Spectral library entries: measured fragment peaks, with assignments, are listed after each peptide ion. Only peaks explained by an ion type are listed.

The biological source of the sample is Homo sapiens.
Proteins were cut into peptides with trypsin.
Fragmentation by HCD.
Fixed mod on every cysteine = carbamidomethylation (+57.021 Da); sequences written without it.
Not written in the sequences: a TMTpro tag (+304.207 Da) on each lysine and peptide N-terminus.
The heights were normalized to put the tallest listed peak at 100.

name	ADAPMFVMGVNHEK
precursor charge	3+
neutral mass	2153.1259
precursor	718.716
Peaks
pic 120.081 / 100 "imm F"; pic 110.071 / 87 "imm H"; pic 451.321 / 85 "y1"; pic 790.408 / 71 "b5"
pic 305.215 / 59 "whole tag"; pic 562.315 / 56 "b3"; pic 580.364 / 45 "y2"; pic 937.478 / 39 "b6"
pic 491.280 / 28 "b2"; pic 831.468 / 24 "y4"; pic 376.253 / 20 "b1"; pic 987.550 / 20 "y6"
pic 1036.545 / 15 "b7"; pic 359.216 / 12 "y3^2"; pic 1118.596 / 10 "y7"
Probability correct: 99%

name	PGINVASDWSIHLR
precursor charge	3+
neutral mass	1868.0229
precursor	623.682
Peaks
pic 686.415 / 100 "b4"; pic 459.289 / 66 "b2"; pic 572.373 / 44 "b3"; pic 1013.513 / 41 "y8"
pic 811.455 / 40 "y6"; pic 1084.550 / 31 "y9"; pic 625.376 / 27 "y5"; pic 159.091 / 23 "imm W"
pic 175.119 / 14 "y1"; pic 926.482 / 14 "y7"; pic 544.378 / 13 "a3"; pic 425.261 / 13 "y3"
pic 110.071 / 13 "imm H"; pic 785.484 / 10 "b5"; pic 538.345 / 10 "y4"; pic 408.234 / 9 "y3-NH3"
pic 288.203 / 7 "y2"; pic 186.123 / 7 "NV-CO internal"; pic 305.215 / 6 "whole tag"; pic 658.421 / 6 "a4"
pic 251.150 / 6 "IH internal"; pic 1058.579 / 6 "b8"; pic 1183.620 / 5 "y10"; pic 996.495 / 4 "y8-NH3"
pic 1067.535 / 4 "y9-H2O 13C"; pic 1066.541 / 4 "y9-H2O"; pic 397.719 / 4 "y6-NH3^2"; pic 794.430 / 4 "y6-NH3"
pic 856.520 / 4 "b6"; pic 228.134 / 3 "IN internal"; pic 214.118 / 3 "NV internal"; pic 757.489 / 3 "a5"
pic 338.182 / 3 "SIH internal"; pic 995.501 / 3 "y8-H2O"; pic 213.134 / 3 "y3^2"; pic 274.118 / 2 "WS internal"
pic 608.350 / 2 "y5-NH3"; pic 223.155 / 2 "IH-CO internal"; pic 1297.661 / 2 "y11"; pic 793.446 / 2 "y6-H2O"
pic 909.458 / 2 "y7-NH3"
Probability correct: 99%